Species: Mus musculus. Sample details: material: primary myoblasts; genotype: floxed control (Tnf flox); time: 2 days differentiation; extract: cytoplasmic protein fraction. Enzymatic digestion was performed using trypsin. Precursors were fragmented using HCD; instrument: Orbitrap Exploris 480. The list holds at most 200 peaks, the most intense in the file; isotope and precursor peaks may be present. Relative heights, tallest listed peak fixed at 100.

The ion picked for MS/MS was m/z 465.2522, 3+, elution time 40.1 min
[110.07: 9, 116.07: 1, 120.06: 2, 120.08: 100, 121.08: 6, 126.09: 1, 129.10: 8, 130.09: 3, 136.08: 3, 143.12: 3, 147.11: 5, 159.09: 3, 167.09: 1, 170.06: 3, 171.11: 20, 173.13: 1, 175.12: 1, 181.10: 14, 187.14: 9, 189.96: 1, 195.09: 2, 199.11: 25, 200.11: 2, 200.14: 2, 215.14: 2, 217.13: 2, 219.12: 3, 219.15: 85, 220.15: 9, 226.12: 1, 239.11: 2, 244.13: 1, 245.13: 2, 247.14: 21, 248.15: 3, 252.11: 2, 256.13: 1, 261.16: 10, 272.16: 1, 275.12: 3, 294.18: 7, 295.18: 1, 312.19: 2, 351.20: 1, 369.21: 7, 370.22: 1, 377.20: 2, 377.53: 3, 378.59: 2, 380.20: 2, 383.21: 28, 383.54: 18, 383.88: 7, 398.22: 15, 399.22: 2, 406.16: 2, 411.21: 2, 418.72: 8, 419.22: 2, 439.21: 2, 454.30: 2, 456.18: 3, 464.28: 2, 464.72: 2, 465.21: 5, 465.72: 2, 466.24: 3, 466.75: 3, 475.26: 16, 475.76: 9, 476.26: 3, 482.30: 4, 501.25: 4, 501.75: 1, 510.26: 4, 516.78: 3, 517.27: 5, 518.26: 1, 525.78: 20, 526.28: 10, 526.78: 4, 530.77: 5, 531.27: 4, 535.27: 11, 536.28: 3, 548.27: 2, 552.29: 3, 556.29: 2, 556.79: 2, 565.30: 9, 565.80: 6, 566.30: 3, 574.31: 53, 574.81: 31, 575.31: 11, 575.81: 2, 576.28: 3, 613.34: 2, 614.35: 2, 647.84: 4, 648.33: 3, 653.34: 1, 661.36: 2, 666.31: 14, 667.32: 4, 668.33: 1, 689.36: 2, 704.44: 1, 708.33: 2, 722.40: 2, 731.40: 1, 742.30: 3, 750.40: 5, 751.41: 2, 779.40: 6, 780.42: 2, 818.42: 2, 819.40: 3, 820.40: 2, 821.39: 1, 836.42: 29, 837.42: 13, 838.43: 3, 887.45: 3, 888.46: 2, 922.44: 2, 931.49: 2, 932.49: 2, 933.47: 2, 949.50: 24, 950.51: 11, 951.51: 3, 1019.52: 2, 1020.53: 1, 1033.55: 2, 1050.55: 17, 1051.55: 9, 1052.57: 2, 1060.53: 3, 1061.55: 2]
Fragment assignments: y1 (147.11) | y2 (261.16) | y3 (398.22) | y4 (535.27) | y5 (666.31) | y6 (779.40) | y7 (836.42) | y7(2+) (418.72) | y8 (949.50) | y8(2+) (475.26) | y9 (1050.55) | y9(2+) (525.78) | y10(2+) (574.31) | y10(3+) (383.21) | y11(2+) (647.84) | b2 (247.14) | y1-H2O (129.10) | y1-NH3 (130.09) | y2-NH3 (244.13) | y3-H2O (380.20) | y7-NH3 (819.40) | y9-H2O(2+) (516.78) | y9-NH3(2+) (517.27) | y10-H2O(2+) (565.30) | a2 (219.15) | int LG-CO (143.12) | int LG (171.11) | int PT-H2O (181.10) | int TL-CO (187.14) | int PT (199.11) | int TL (215.14) | int FP-CO (217.13) | int FP (245.13) | int HN (252.11) | int TLG (272.16) | int HH (275.12) | int PTL-H2O (294.18) | int PTL (312.19) | int PTLG (369.21) | int MHH (406.16) | int GIMH (439.21) | int PTLGI (482.30) | int PTLGIM (613.34) | Imm-H (110.07) | Imm-F (120.08) | Imm-F 13C (121.08) | int PT 13C (200.11) | a2 13C (220.15) | b2 13C (248.15) | int PTL-H2O 13C (295.18) | int PTLG 13C (370.22) | y10(3+) 13C (383.54) | y10(3+) 13C2 (383.88) | y3 13C (399.22) | y7(2+) 13C (419.22) | y8(2+) 13C (475.76) | y8(2+) 13C2 (476.26) | y9(2+) 13C (526.28) | y9(2+) 13C2 (526.78) | y4 13C (536.28) | y10-H2O(2+) 13C (565.80) | y10-H2O(2+) 13C2 (566.30) | y10(2+) 13C (574.81) | y10(2+) 13C2 (575.31) | y10(2+) 13C3 (575.81) | y5 13C (667.32) | y5 13C2 (668.33) | y7-NH3 13C (820.40) | y7 13C (837.42) | y7 13C2 (838.43) | y8 13C (950.51) | y8 13C2 (951.51) | y9 13C (1051.55)
ID: VFPTLGIMHHNK (confidence 99%)
Formula: C64H100N18O15S
Theoretical neutral mass: 1392.7336 Da
Precursor error: +0.8 ppm
Explained intensity: 85%
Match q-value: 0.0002
Organism: Mus musculus
Neutral mass: 1392.735 Da
Cleavage: one end was not made by the enzyme
Order not shown by the fragments: none